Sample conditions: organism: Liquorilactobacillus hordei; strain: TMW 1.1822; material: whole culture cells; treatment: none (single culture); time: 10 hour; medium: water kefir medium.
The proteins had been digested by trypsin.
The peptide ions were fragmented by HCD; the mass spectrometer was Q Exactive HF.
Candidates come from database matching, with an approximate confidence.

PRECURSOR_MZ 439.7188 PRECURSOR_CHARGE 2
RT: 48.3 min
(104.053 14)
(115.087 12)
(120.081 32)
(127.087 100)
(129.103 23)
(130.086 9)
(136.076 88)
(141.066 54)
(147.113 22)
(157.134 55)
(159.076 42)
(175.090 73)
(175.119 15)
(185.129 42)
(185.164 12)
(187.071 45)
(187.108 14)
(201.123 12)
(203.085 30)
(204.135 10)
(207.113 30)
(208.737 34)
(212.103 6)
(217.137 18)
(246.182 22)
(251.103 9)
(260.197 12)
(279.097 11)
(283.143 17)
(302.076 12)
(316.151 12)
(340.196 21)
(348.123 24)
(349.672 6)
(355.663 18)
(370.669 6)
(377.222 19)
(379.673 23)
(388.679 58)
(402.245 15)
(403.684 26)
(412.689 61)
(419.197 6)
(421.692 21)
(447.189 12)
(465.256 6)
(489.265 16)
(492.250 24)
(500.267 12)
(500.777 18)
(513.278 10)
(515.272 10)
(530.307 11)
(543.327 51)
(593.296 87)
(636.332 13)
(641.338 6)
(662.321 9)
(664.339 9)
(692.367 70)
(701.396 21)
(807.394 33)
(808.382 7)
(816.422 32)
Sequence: ADVTDMVK - 99%
Monoisotopic mass: 877.4215 Da; Precursor mass error: +1.7 ppm; Share of listed intensity explained: 28%; Backbone bonds with an ion: 7 of 7; From protein: Peptidase M13 (BSQ49_11725, A0A3Q8CTP1); Protein's organism: Liquorilactobacillus hordei; Neutral mass: 877.423 Da; Stretches of unproven order: none
Peak assignments: 147.113: y1; 246.182: y2; 377.222: y3; 492.250: y4; 593.296: y5; 692.367: y6; 807.394: y7; 187.071: b2; 129.103: y1-H2O; 130.086: y1-NH3; 159.076: a2; 316.151: internal DVT; 348.123: internal TDM; 447.189: internal VTDM; 104.053: Imm-M